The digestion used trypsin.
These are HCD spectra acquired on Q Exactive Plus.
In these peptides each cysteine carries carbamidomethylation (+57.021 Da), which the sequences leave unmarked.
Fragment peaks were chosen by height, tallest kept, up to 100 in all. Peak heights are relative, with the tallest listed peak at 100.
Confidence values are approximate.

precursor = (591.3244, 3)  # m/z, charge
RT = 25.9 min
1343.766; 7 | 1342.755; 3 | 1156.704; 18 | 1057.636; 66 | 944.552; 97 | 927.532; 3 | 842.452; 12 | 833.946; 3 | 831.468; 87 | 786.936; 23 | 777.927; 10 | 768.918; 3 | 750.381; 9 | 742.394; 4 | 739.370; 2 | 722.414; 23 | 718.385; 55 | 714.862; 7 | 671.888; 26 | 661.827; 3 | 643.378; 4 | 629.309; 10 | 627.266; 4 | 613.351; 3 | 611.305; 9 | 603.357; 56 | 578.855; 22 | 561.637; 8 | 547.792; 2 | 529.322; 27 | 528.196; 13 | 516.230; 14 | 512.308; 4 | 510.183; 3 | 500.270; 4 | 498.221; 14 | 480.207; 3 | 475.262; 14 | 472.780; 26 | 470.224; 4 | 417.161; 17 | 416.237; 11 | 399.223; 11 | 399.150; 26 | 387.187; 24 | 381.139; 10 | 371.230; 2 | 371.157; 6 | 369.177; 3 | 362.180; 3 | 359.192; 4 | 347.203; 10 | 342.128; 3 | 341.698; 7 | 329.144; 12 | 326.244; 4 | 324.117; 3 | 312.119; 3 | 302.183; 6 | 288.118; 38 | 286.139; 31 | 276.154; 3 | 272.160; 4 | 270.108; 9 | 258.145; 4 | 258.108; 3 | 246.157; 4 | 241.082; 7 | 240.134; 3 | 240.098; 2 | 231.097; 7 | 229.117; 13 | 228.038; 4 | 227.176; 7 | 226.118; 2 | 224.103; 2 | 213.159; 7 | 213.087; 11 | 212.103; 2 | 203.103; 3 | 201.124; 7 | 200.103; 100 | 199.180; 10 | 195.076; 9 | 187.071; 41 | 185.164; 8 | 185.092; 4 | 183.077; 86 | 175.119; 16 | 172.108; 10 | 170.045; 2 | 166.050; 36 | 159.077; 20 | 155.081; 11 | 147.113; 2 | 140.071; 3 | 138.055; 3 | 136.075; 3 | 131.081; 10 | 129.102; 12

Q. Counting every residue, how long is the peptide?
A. It contains 16 residues.

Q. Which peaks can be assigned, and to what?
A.
* 175.119 = y1
* 246.157 = y2
* 347.203 = y3
* 475.262 = y4
* 603.357 = y5
* 302.183 = y5^2
* 718.385 = y6
* 831.468 = y7
* 416.237 = y7^2
* 944.552 = y8
* 472.780 = y8^2
* 1057.636 = y9
* 529.322 = y9^2
* 1156.704 = y10
* 578.855 = y10^2
* 643.378 = y11^2
* 671.888 = y12^2
* 722.414 = y13^2
* 786.936 = y14^2
* 200.103 = b2
* 329.144 = b3
* 927.532 = y8-NH3
* 777.927 = y14-H2O^2
* 842.452 = y15-NH3^2
* 183.077 = b2-NH3
* 312.119 = b3-NH3
* 172.108 = a2
* 131.081 = internal-TG-CO
* 159.077 = internal-TG
* 185.164 = internal-VI-CO
* 187.071 = internal-GE
* 199.180 = internal-II-CO
* 201.124 = internal-EV-CO
* 203.103 = internal-ET-CO
* 213.087 = internal-ET-H2O
* 213.159 = internal-VI
* 227.176 = internal-II
* 229.117 = internal-EV
* 231.097 = internal-ET
* 240.098 = internal-QE-H2O
* 258.108 = internal-QE
* 270.108 = internal-ETG-H2O
* 286.139 = internal-GEV
* 288.118 = internal-ETG
* 326.244 = internal-VII
* 387.187 = internal-TGEV
* 399.223 = internal-GEVI
* 417.161 = internal-ETGE

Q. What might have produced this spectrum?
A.
#1 AQETGEVIIIDKQTAR, probability 0.99

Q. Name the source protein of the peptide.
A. Uncharacterized protein (CCNA_02913, A0A0H3CDE9), residues 67 to 82.

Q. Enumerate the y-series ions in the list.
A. y1, y2, y3, y4, y5, y6, y7, y8, y9, y10, y11, y12, y13 and y14.